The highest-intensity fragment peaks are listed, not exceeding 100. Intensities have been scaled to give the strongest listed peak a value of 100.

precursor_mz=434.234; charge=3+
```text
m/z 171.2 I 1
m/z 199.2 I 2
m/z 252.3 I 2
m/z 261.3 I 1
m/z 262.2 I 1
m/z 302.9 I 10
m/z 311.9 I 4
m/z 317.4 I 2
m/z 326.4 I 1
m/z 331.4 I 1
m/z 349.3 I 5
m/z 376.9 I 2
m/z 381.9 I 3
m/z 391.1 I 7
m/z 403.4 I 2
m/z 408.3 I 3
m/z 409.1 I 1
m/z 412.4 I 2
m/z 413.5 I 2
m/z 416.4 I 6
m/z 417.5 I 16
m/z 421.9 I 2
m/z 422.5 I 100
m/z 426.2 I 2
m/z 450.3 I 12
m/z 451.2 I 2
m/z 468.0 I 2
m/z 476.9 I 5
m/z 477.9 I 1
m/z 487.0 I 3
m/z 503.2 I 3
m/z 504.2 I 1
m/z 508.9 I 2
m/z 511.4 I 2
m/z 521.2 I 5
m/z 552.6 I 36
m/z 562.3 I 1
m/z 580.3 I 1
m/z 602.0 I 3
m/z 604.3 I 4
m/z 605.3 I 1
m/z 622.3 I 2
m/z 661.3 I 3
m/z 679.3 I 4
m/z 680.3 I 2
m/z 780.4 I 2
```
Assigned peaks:
349.3	y3 +SSR
450.3	y4 +T
521.2	y5 +A
311.9	y6^2 +T
679.3	b6
426.2	b8^2 +TA
476.9	b9^2 +T
503.2	y5-18
604.3	y6-18
302.9	y6-18^2
661.3	b6-18
417.5	b8-18^2
451.2	y4 13C
504.2	y5-18 13C
605.3	y6-18 13C
680.3	b6 13C
Call: EHILSVTATSSR (firm, 99%)
Modifications: none
Molecular formula: C54H93N17O20
Monoisotopic mass: 1299.6783 Da
Share of listed intensity explained: 29%
Bonds covered: 4 of 11
From protein: Alpha-amylase (CHLRE_08g362450v5, A0A2K3DGK5)
Order not shown by the fragments: E1-V6, S10-R12

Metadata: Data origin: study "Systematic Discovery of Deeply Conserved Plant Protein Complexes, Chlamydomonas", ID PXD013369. The material is from Chlamydomonas reinhardtii. Sample conditions: run type: fraction series; material: whole cells; fraction: 50. Protein digestion was performed with trypsin. Method used for fragmentation: CID. Fragment masses are of low resolution, good to about 0.5 m/z.